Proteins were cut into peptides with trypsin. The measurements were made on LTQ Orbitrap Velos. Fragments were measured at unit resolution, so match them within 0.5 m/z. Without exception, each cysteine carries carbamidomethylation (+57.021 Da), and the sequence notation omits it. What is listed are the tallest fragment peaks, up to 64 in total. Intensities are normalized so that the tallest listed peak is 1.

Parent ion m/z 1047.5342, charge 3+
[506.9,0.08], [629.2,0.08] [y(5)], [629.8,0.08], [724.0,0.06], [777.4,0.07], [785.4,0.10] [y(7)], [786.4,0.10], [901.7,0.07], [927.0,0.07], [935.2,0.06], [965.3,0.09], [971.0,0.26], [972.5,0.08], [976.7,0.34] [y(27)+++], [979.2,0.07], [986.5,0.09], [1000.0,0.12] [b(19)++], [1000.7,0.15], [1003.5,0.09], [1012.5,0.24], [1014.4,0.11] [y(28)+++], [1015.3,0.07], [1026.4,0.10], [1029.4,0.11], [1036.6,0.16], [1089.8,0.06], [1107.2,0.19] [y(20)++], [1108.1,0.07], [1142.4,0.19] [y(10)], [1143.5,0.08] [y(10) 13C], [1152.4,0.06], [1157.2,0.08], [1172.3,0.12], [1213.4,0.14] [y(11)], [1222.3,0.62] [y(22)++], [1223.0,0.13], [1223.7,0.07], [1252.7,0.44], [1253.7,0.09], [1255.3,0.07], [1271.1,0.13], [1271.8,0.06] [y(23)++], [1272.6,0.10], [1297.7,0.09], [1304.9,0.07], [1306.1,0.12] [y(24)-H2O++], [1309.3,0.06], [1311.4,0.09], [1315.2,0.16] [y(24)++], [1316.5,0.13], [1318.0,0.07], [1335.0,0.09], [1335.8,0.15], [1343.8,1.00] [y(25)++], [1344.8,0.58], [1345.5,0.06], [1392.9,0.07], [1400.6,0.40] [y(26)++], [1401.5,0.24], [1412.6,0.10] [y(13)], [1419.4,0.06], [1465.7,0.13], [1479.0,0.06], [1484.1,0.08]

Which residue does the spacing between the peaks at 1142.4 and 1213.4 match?
Between the peaks lies a gap of 71.0, matching alanine (A), for which the residue mass is 71.0.

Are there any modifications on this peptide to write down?
Modifications to report: none.

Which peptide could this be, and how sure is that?
VNQIGSVTESLQACKLAQANGWGVMVSHR (99%)

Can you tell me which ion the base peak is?
The ion y(25)++ accounts for m/z 1343.8: the last 25 residues (GSVTESLQACKLAQANGWGVMVSHR), charge 2+.

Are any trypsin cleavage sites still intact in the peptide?
After K15; 1 in total.

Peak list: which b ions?
b19.

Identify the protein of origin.
Alpha-enolase (ENO1, P06733), residues 344 to 372.